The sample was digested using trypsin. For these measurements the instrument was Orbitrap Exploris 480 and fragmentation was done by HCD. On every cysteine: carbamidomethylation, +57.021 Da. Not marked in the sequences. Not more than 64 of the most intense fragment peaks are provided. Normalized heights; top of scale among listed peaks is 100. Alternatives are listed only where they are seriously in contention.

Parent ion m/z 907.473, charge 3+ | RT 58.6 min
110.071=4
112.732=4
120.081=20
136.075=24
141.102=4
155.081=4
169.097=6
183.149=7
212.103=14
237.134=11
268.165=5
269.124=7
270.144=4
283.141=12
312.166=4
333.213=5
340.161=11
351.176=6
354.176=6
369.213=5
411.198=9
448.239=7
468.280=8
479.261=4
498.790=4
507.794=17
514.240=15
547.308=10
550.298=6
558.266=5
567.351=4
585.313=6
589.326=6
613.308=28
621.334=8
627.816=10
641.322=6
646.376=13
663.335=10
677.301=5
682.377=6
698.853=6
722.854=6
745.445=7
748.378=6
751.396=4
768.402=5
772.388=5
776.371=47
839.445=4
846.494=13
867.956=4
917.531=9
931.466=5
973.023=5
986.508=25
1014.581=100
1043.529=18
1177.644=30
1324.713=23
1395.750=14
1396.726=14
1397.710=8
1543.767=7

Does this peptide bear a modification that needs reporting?
No modification to report.

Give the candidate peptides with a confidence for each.
VHNYVYPIGPGGAAFYPATVVVDSVK
Probability: 99%
Other contenders: none close

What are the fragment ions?
110.071 [imm H]; 120.081 [imm F]; 136.075 [imm Y]; 141.102 [int PA-CO]; 155.081 [int GP]; 169.097 [int PA]; 212.103 [int GPG]; 237.134 [b2]; 268.165 [int PIG]; 269.124 [int GPGG]; 270.144 [int PAT]; 283.141 [int PGGA]; 333.213 [y3]; 351.176 [b3]; 354.176 [int PGGAA]; 369.213 [int PATV]; 448.239 [y4]; 468.280 [int PATVV]; 479.261 [int PIGPGG]; 498.790 [y10-H2O++]; 507.794 [y10++]; 514.240 [b4]; 547.308 [y5]; 567.351 [int PATVVV]; 585.313 [a5]; 589.326 [y11++]; 613.308 [b5]; 627.816 [b12++]; 646.376 [y6]; 663.335 [b13++]; 698.853 [b14++]; 745.445 [y7]; 748.378 [a6]; 772.388 [b15++]; 776.371 [b6]; 839.445 [y17++]; 846.494 [y8]; 867.956 [y18++]; 917.531 [y9]; 973.023 [y20++]; 986.508 [b8]; 1014.581 [y10]; 1043.529 [b9]; 1177.644 [y11]; 1324.713 [y12]; 1395.750 [y13]; 1543.767 [b15]

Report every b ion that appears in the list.
b2, b3, b4, b5, b6, b8, b9, b12, b13, b14 and b15.

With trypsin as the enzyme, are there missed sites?
Zero missed sites.